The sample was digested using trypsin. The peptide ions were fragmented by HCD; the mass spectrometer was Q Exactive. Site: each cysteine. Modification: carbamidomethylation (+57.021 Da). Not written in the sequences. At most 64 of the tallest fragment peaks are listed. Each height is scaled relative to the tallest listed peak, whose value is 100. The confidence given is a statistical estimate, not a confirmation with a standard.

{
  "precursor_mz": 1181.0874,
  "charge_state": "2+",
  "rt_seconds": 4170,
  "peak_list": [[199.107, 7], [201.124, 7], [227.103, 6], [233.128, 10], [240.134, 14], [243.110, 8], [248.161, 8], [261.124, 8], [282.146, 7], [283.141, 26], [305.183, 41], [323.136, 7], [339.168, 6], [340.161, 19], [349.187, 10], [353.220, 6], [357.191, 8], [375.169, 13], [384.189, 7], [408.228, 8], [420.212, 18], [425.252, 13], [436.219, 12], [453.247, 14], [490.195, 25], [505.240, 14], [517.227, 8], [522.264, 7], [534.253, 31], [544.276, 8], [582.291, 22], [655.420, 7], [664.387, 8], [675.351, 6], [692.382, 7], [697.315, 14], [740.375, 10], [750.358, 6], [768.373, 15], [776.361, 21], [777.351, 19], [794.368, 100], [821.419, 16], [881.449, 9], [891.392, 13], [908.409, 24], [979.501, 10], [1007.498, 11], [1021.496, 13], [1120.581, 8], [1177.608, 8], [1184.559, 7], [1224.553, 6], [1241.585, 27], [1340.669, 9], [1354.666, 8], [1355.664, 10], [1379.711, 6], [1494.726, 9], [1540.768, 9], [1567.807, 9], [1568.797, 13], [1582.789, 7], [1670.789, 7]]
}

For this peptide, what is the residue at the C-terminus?
Lysine, written K.

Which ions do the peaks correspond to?
248.161 [y2] | 305.183 [y3] | 420.212 [y4] | 534.253 [y5] | 697.315 [y6] | 794.368 [y7] | 908.409 [y8] | 1021.496 [y9] | 1184.559 [y10] | 1241.585 [y11] | 1354.666 [y12] | 240.134 [b2] | 522.264 [b5] | 692.382 [b7] | 821.419 [b8] | 1007.498 [b9] | 1120.581 [b10] | 1177.608 [b11] | 1340.669 [b12] | 1567.807 [b14] | 517.227 [y5-17] | 776.361 [y7-18] | 777.351 [y7-17] | 891.392 [y8-17] | 1224.553 [y11-17] | 505.240 [b5-17] | 675.351 [b7-17] | 979.501 [a9] | 233.128 [internal-PY-28] | 243.110 [internal-GQG] | 261.124 [internal-PY] | 283.141 [internal-PGQ] | 340.161 [internal-PGQG] | 357.191 [internal-WIG] | 375.169 [internal-NPY] | 453.247 [internal-PGQGL] | 490.195 [internal-PYND] | 582.291 [internal-PGQGLE] | 1355.664 [y12 isotope] | 1568.797 [b14 isotope]

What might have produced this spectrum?
[-17.0265]-QKPGQGLEWIGYINPYNDGTK (confidence 99%)

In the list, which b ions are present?
b2, b5, b7, b8, b9, b10, b11, b12 and b14.